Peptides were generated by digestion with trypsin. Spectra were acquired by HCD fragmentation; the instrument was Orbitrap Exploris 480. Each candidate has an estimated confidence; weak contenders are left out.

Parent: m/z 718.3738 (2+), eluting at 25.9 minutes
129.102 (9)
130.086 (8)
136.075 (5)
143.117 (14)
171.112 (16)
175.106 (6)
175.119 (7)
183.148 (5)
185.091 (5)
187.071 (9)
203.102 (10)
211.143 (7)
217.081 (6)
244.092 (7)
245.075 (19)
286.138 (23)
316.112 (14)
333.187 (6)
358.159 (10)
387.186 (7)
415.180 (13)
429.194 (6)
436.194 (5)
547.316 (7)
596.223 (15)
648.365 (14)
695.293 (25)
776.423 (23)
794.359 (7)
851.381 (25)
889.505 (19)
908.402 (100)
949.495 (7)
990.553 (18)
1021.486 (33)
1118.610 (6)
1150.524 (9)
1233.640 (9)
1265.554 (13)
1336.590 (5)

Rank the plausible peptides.
* TTDQTLQTTLTGR, probability 0.99

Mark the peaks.
175.119  y1
333.187  y3
547.316  y5
648.365  y6
776.423  y7
889.505  y8
990.553  y9
1118.610  y10
1233.640  y11
203.102  b2
185.091  b2-H2O
175.106  a2

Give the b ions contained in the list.
b2.